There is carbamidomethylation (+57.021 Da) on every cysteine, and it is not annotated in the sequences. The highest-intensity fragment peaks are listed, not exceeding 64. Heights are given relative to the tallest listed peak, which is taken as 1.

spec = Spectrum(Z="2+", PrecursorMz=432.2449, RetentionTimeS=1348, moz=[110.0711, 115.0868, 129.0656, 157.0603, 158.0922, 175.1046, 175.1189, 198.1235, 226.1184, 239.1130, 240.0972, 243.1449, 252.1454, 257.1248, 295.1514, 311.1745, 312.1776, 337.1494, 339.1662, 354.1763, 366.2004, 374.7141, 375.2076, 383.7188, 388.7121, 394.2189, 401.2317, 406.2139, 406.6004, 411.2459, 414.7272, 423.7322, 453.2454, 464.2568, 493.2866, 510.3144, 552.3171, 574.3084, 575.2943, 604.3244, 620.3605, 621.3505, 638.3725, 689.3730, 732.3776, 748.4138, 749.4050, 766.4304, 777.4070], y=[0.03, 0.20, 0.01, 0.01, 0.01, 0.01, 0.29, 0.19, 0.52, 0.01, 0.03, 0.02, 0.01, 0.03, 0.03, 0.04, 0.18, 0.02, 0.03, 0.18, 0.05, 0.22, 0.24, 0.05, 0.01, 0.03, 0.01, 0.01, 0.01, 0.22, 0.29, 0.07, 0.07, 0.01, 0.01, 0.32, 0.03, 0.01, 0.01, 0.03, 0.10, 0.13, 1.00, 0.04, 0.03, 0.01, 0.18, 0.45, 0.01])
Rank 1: PQQVVHR
Confidence: very strong
Lower-ranked matches: n/a
Elemental formula: C37H62N14O10; Monoisotopic mass: 862.4773 Da; Precursor error: -2.4 ppm; Cleavages seen: 6 of 6; From protein: Coatomer subunit zeta-1 (COPZ1, P61923); Protein positions: 139-145; Species: Homo sapiens; Observed mass: 862.475 Da; Residues whose order the peaks leave open: none
Fragment annotation:
| m/z | ion |
|---|---|
| 110.07 | imm H |
| 158.09 | y1-NH3 |
| 175.12 | y1 |
| 198.12 | a2 |
| 226.12 | b2 |
| 257.12 | internal QQ |
| 295.15 | y2-NH3 |
| 311.17 | y5-NH3^2+ |
| 312.18 | y2 |
| 337.15 | b3-NH3 |
| 354.18 | b3 |
| 375.21 | y6-NH3^2+ |
| 383.72 | y6^2+ |
| 394.22 | y3-NH3 |
| 411.25 | y3 |
| 423.73 | p-NH3^2+ |
| 453.25 | b4 |
| 493.29 | y4-NH3 |
| 510.31 | y4 |
| 552.32 | b5 |
| 621.35 | y5-NH3 |
| 638.37 | y5 |
| 689.37 | b6 |
| 749.41 | y6-NH3 |
| 766.43 | y6 |

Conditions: Material from Homo sapiens was analysed. Fragmentation was carried out by HCD.